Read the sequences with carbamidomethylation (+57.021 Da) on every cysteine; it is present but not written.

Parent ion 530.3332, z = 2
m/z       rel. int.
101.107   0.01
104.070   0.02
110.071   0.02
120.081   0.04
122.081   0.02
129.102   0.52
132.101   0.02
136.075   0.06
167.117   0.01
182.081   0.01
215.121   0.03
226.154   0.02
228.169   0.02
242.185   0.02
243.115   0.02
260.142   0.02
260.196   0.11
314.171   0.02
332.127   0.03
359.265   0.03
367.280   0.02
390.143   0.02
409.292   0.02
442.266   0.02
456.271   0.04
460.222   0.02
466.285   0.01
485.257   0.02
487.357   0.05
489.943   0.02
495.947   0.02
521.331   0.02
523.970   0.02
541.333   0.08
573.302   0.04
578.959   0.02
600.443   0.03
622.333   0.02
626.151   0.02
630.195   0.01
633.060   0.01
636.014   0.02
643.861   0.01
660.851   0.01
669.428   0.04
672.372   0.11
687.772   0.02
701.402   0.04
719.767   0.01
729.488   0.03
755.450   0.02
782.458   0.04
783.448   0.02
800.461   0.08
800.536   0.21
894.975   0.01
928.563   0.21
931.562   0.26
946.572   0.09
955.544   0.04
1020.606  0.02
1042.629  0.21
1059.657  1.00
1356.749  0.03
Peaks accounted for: y1+ at 132.101, y2+ at 260.196, y3+ at 359.265, y4+ at 487.357, y5+ at 600.443, y6+ at 729.488, y8+ at 931.562, y8++ at 466.285, b2+ at 260.142, b4+ at 460.222, b5+ at 573.302, b6+ at 701.402, b7+ at 800.461, b8+ at 928.563, y2-H2O+ at 242.185, b2-NH3+ at 243.115, b7-H2O+ at 782.458, b7-NH3+ at 783.448, b8-NH3++ at 456.271, a1+ at 101.107, parent-H2O++ at 521.331, parent+ at 1059.657, internal AEI at 314.171, internal MAE at 332.127, internal AEIK at 442.266
Candidate sequences:
1. KMAEIKVKL | very strong
Theoretical neutral mass: 1058.6522 Da
Mass error: -0.3 ppm
Source protein: Condensin complex subunit 3 (NCAPG, Q9BPX3)
Residues whose order the peaks leave open: none

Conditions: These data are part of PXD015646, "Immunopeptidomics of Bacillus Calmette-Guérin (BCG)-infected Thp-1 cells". Conditions of this sample: organism: Homo sapiens infected with Mycobacterium bovis BCG; strain: THP-1; material: macrophage-like cells (PMA-differentiated); treatment: infection with BCG-GFP; extract: HLA class I-bound peptides (W6/32 immunoprecipitation); fraction: pooled odd HPLC fractions. Prep note: protease digestion skipped. The mass spectrometer was Orbitrap Fusion Lumos.